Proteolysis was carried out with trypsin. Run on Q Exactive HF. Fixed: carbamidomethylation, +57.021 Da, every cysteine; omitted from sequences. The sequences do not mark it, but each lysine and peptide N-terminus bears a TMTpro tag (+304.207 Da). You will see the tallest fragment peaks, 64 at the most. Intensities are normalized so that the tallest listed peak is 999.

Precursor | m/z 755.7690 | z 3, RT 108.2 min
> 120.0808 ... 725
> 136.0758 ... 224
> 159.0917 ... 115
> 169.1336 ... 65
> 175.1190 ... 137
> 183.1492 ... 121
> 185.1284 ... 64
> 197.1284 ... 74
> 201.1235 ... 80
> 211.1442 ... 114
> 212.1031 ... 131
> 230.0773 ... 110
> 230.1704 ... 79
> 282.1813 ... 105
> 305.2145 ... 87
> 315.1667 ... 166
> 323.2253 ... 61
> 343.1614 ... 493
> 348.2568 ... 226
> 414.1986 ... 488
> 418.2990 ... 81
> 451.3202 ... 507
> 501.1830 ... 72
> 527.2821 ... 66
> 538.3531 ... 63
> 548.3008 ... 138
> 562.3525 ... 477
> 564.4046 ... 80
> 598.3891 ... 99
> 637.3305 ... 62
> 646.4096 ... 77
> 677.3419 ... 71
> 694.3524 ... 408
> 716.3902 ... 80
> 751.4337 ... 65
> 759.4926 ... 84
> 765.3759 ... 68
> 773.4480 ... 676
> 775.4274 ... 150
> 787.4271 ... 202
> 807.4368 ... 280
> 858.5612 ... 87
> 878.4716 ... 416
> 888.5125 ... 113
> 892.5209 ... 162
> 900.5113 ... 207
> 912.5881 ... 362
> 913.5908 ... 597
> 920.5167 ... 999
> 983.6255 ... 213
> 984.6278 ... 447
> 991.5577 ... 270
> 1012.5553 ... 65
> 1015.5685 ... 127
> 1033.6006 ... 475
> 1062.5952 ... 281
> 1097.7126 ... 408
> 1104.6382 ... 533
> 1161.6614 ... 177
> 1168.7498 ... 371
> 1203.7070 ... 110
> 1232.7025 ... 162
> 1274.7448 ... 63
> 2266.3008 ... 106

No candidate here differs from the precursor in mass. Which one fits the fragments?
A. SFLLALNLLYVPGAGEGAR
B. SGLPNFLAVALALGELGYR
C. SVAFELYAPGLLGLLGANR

Select B (SGLPNFLAVALALGELGYR). Matching b and y ions: 1 for A, 16 for B and 2 for C.

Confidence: 99%
Interpreted peaks:
m/z 920.5167: b6
m/z 120.0808: immonium F
m/z 773.4480: b5
m/z 1104.6382: b8
m/z 562.3525: b3
m/z 1033.6006: b7
m/z 878.4716: y8
m/z 694.3524: y6
m/z 1062.5952: y10
m/z 807.4368: y7
m/z 991.5577: y9
m/z 136.0758: immonium Y
m/z 900.5113: y17-NH3++
m/z 1161.6614: y11
m/z 892.5209: a6
m/z 1232.7025: y12
m/z 175.1190: y1
m/z 212.1031: internal PN
m/z 183.1492: internal LP-CO
m/z 211.1442: internal LP
m/z 1203.7070: b9
m/z 305.2145: tag ion
m/z 185.1284: internal LA
m/z 1274.7448: b10
m/z 637.3305: y5